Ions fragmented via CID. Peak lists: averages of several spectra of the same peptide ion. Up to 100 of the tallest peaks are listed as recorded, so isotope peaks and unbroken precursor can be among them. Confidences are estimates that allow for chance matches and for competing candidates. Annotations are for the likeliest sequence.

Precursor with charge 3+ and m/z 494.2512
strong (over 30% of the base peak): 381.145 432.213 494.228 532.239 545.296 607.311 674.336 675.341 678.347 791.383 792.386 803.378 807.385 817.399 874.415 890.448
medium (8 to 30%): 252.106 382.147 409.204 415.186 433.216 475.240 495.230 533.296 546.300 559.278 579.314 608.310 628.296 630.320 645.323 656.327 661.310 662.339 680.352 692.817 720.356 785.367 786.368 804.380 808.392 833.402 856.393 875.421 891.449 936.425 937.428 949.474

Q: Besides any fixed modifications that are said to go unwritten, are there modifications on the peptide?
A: No modifications to list.

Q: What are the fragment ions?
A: 432.213 (y3), 545.296 (y4), 674.336 (y5), 803.378 (y6), 874.415 (y7), 252.106 (b2), 381.145 (b3), 607.311 (b5), 678.347 (b6), 807.385 (b7), 936.425 (b8), 415.186 (y3-NH3), 656.327 (y5-H2O), 785.367 (y6-H2O), 856.393 (y7-H2O), 579.314 (a5), 382.147 (b3 iso1), 433.216 (y3 iso1), 546.300 (y4 iso1), 608.310 (b5 iso1), 675.341 (y5 iso1), 786.368 (y6-H2O iso1), 804.380 (y6 iso1), 808.392 (b7 iso1), 875.421 (y7 iso1), 937.428 (b8 iso1)

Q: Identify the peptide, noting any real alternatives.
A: NHEILAEEIQER (99%)

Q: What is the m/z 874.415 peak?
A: m/z 874.415 = y7; the last 7 residues (AEEIQER), charge 1+.

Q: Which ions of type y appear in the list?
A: y3, y4, y5, y6 and y7.

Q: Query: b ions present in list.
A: b2, b3, b5, b6, b7 and b8.